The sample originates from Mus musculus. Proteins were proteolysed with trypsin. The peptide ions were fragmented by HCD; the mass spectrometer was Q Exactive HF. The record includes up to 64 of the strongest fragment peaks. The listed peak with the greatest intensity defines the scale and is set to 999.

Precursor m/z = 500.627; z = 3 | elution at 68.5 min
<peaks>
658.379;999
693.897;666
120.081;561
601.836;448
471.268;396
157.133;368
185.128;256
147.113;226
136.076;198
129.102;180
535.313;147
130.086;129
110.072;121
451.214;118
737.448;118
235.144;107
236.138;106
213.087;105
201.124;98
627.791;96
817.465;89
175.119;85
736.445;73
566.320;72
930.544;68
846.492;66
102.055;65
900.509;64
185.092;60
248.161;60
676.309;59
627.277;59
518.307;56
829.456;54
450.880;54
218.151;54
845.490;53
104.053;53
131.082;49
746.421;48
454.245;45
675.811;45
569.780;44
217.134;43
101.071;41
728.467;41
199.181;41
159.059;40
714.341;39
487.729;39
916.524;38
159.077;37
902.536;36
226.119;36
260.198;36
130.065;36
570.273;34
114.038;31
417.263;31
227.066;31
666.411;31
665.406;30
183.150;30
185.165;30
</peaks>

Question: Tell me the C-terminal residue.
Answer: R, that is, arginine.

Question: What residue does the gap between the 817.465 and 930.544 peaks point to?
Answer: The separation is 113.079, consistent with leucine or isoleucine (L/I) at residue mass 113.084.

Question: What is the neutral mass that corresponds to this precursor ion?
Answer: 1498.859 Da. Working: subtract the proton mass 1.00728 from the m/z, then multiply by 3.

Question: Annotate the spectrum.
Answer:
immonium Q	101.071
immonium E	102.055
immonium Y	136.076
a2	157.133
y1	175.119
b2	185.128
int. PQ	226.119
y4++	236.138
y4-NH3	454.245
y4	471.268
y9++	566.320
y10++	601.836
y11++	658.379
y12++	693.897
b7	817.465
y7-NH3	829.456
y7	846.492
b8	930.544

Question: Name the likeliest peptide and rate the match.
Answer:
- LAIAERYLVPQAR - high, 99%

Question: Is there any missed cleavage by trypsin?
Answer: After R6; 1 in total.

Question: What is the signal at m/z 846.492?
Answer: The peak at m/z 846.492 is the ion y7, which here means the last 7 residues (YLVPQAR), charge 1+.